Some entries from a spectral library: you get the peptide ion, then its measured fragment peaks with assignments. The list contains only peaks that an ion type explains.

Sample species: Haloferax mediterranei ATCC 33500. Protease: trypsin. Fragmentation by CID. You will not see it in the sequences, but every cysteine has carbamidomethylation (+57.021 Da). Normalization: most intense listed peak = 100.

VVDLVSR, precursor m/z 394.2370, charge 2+
72.080 100 immonium V
112.088 5 immonium R-NH3
171.149 57 a_2
199.144 29 b_2
262.149 4 y_2
314.171 19 b_3
343.207 2 y_3-H2O
361.219 12 y_3
427.260 3 b_4
474.302 12 y_4
571.324 4 y_5-H2O
589.331 95 y_5
688.399 12 y_6
Conf.: 99%

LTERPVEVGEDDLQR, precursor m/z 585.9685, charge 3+
72.080 100 immonium V
86.097 31 immonium L/I
102.054 21 immonium E
159.078 15 GE-CO internal
175.118 14 y_1
187.070 11 GE internal
187.144 23 a_2
215.137 11 b_2
303.177 24 y_2
413.226 12 b_7^2
416.257 21 y_3
462.761 25 b_8^2
531.285 30 y_4
579.969 29 parent-H2O^3
580.291 15 y_10^2
628.305 16 y_5-H2O
646.317 18 y_5
696.403 12 b_6
771.383 12 y_13^2
821.903 17 y_14^2
822.406 33 y_14^2 M+1
825.442 51 b_7
832.377 74 y_7
924.517 12 b_8
Conf.: 99%